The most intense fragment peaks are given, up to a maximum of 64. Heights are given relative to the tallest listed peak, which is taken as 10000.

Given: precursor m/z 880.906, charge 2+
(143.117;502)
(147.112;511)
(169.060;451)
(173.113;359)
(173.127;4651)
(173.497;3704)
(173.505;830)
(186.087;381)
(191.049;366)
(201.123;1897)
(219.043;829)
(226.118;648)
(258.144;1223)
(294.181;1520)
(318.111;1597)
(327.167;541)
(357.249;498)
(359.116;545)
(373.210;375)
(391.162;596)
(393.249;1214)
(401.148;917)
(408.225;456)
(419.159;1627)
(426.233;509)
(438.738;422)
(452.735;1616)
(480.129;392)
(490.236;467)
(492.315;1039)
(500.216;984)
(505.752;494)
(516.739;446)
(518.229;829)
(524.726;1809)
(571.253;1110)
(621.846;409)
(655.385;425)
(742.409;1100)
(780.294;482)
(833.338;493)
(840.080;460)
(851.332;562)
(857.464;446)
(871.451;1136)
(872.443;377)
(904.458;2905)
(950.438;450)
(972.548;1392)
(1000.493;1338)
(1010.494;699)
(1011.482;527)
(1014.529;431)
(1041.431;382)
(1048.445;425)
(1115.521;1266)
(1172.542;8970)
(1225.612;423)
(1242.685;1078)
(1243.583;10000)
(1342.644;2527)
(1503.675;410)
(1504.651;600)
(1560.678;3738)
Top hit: TVGC(+58.01)VAGDEESYVVFK (prob. 0.99)
Mods: carboxymethylation on C4
Elemental formula: C77H117N17O28S
Theoretical neutral mass: 1759.7975 Da
Bond coverage: 14 of 15
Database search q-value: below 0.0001
Protein: Creatine kinase M-type (CKM, Q5XLD3)
Species: Sus scrofa
Order not shown by the fragments: T1-V2
Peaks accounted for: y1 at 147.112; a2 at 173.127; internal GC(+58.01)-CO at 191.049; b2 at 201.123; internal GC(+58.01) at 219.043; b3 at 258.144; y2 at 294.181; internal VGC(+58.01) at 318.111; a4 at 391.162; y3 at 393.249; b4-H2O at 401.148; b4 at 419.159; y4 at 492.315; b5-H2O at 500.216; b5 at 518.229; b6-H2O at 571.253; y5 at 655.385; y6 at 742.409; y7 at 871.451; y8 at 1000.493; y9 at 1115.521; y10 at 1172.542; y11 at 1243.583; y12 at 1342.644; y13 at 1503.675; y14 at 1560.678

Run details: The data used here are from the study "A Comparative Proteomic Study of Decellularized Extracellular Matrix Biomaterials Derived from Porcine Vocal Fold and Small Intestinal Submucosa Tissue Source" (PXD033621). Material from Sus scrofa was analysed. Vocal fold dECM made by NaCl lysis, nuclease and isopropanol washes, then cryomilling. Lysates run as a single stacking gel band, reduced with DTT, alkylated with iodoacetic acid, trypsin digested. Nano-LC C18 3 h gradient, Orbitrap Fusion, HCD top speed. enzyme=trypsin. Note that the instrument was Orbitrap Fusion.